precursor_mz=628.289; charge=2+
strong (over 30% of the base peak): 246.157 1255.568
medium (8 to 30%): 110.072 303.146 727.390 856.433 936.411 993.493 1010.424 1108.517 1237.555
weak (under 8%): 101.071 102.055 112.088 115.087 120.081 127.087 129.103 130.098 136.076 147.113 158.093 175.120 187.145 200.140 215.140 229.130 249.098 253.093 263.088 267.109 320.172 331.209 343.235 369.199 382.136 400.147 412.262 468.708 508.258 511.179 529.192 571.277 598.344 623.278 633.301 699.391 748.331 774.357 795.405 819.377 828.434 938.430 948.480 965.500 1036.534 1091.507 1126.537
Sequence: RALAWEEHDE [fairly confident]
Molecular formula: C54H78N16O19 | Calculated mass: 1254.5629 Da | Intensity explained: 61% | Backbone bonds with an ion: 5 of 9 | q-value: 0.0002 | Precursor neutral mass: 1254.563 Da | Order not shown by the fragments: R1-W5
Annotation: {"102.055": "imm. E", "110.072": "imm. H", "112.088": "imm. R-NH3", "263.088": "y(2)", "382.136": "y(3)-H2O", "400.147": "y(3)", "511.179": "y(4)-H2O", "529.192": "y(4)", "598.344": "b(5)", "699.391": "a(6)", "727.390": "b(6)", "828.434": "a(7)", "856.433": "b(7)", "965.500": "a(8)", "993.493": "b(8)", "1010.424": "y(8)-H2O", "1108.517": "b(9)", "1255.568": "parent"}

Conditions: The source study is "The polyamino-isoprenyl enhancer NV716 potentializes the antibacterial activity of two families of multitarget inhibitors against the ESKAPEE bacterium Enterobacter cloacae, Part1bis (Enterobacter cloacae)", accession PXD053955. Species of origin: Enterobacter cloacae. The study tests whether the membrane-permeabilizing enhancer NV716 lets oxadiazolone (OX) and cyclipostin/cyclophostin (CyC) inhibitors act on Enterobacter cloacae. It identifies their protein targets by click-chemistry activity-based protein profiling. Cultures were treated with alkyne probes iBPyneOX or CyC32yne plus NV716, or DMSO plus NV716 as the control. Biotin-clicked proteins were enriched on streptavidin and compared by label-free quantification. Recorded for this sample: strain: ATCC 23355; material: cell lysate; extract: streptavidin enrichment of click-labelled proteins. Protease for the digest: trypsin. Data were collected on Q Exactive Plus. Processing: isotope clusters collapsed and converted to charge 1; other peaks left as measured.